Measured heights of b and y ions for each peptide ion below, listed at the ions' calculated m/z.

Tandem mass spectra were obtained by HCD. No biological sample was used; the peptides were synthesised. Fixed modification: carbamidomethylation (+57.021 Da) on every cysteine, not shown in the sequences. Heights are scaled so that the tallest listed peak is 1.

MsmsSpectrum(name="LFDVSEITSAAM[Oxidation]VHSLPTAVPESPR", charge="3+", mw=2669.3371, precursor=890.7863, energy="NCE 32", mzs=[175.119, 261.160, 272.172, 359.204, 376.187, 475.255, 585.299, 645.844, 684.367, 691.330, 755.405, 768.896, 804.414, 856.452, 883.449, 933.973, 953.505, 990.515, 1055.036, 1066.589, 1098.552, 1148.086, 1153.621, 1205.600, 1290.680, 1389.749], intensities=[0.040, 0.240, 0.050, 0.120, 0.930, 0.030, 0.790, 0.030, 0.090, 0.040, 0.080, 0.040, 0.140, 0.040, 0.090, 0.310, 1.000, 0.100, 0.050, 0.330, 0.260, 0.050, 0.360, 0.040, 0.340, 0.050], ion=["y1+", "b2+", "y2+", "y3+", "b3+", "b4+", "y5+", "y12++", "y6+", "b6+", "y7+", "y14++", "b7+", "y8+", "y17++", "y18++", "y9+", "y19++", "y20++", "y10+", "y21++", "y22++", "y11+", "y23++", "y12+", "y13+"])

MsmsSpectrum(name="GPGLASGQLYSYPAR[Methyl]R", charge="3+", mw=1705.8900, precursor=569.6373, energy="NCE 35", mzs=[155.081, 175.119, 212.103, 257.166, 325.187, 338.698, 382.214, 396.224, 463.746, 513.326, 520.288, 584.317, 612.828, 656.344, 676.389, 691.862, 748.404, 763.421, 776.915, 926.484, 1039.568], intensities=[0.240, 0.130, 0.370, 0.020, 0.040, 0.010, 0.030, 0.010, 0.050, 0.060, 0.060, 0.030, 0.160, 0.530, 0.020, 1.000, 0.160, 0.050, 0.700, 0.040, 0.010], ion=["b2+", "y1+", "b3+", "y4++", "b4+", "y5++", "y6++", "b5+", "y7++", "y4+", "y8++", "y9++", "y10++", "y11++", "y5+", "y12++", "y13++", "y6+", "y14++", "y7+", "y8+"])

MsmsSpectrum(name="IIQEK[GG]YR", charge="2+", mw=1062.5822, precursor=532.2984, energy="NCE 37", mzs=[175.119, 227.175, 338.182, 355.234, 580.320, 709.363, 837.421, 950.505], intensities=[0.160, 0.070, 0.080, 0.020, 0.170, 0.380, 1.000, 0.250], ion=["y1+", "b2+", "y2+", "b3+", "y3+", "y4+", "y5+", "y6+"])